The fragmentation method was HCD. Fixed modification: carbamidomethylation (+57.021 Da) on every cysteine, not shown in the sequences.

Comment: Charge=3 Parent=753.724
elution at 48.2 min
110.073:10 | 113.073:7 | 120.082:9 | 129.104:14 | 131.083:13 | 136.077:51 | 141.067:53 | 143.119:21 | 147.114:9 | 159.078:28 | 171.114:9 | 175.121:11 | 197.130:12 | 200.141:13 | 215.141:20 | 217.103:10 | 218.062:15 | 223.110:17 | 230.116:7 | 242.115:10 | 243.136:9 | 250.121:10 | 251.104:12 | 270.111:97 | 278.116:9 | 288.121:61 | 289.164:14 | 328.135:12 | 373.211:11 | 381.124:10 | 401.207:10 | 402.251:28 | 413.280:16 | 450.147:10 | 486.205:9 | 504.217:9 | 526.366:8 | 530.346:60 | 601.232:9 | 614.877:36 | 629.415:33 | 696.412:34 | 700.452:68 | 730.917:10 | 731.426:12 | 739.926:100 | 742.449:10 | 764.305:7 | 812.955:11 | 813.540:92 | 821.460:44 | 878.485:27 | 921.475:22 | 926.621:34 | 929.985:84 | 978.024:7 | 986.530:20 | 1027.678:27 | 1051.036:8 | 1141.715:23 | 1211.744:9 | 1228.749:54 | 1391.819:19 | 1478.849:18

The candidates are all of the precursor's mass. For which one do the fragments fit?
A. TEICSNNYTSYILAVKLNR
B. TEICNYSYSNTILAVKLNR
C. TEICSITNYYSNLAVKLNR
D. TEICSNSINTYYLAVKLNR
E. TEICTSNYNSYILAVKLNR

Best fit: B

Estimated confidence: 0.90
Lower-ranked matches: TIECNYSYSNTILAVKLNR, 0.10
Peak identities (best match):
Imm-Y 136.077
internal AV-CO 143.119
internal AV 171.114
y_1 175.121
internal TI-H2O 197.130
internal TI 215.141
internal YS-CO 223.110
internal EI 243.136
internal NY-CO 250.121
internal YS 251.104
internal NY 278.116
y_2 289.164
y_3 402.251
b_4-H2O 486.205
b_4 504.217
y_4 530.346
b_5-NH3 601.232
y_11²⁺ 614.877
y_5 629.415
y_12²⁺ 696.412
y_6 700.452
y_13-H2O²⁺ 730.917
y_13²⁺ 739.926
b_6-NH3 764.305
y_7 813.540
y_14²⁺ 821.460
y_15²⁺ 878.485
y_8 926.621
y_9 1027.678
y_10 1141.715
y_11 1228.749
y_12 1391.819
y_13 1478.849